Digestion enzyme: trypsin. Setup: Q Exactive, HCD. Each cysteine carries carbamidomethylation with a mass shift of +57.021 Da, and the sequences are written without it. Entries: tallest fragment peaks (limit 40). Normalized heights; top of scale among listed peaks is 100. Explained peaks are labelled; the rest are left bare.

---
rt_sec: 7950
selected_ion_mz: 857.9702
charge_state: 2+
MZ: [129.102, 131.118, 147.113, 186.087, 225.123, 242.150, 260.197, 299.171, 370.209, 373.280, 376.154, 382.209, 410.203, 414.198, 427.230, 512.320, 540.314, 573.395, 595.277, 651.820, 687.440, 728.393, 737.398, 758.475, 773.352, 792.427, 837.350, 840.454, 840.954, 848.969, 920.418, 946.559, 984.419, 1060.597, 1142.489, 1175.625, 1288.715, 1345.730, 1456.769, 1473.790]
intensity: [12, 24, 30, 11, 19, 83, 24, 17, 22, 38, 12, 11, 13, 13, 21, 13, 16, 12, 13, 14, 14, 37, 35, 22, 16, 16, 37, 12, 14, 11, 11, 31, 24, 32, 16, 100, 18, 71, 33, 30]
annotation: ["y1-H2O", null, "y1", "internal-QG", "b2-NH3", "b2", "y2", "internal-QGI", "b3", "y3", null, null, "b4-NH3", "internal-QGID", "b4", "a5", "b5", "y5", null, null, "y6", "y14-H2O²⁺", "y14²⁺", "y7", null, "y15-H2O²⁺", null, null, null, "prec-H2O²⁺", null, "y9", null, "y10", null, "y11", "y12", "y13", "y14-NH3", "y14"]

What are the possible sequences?
1. LQQGIDNSTANSILIK (near certain)

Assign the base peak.
You are looking at y11 at m/z 1175.625, which corresponds to the last 11 residues (DNSTANSILIK), charge 1+.

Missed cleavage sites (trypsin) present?
Zero.

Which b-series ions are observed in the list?
b2, b3, b4 and b5.

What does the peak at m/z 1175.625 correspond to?
The m/z 1175.625 peak is y11, meaning the last 11 residues (DNSTANSILIK), charge 1+.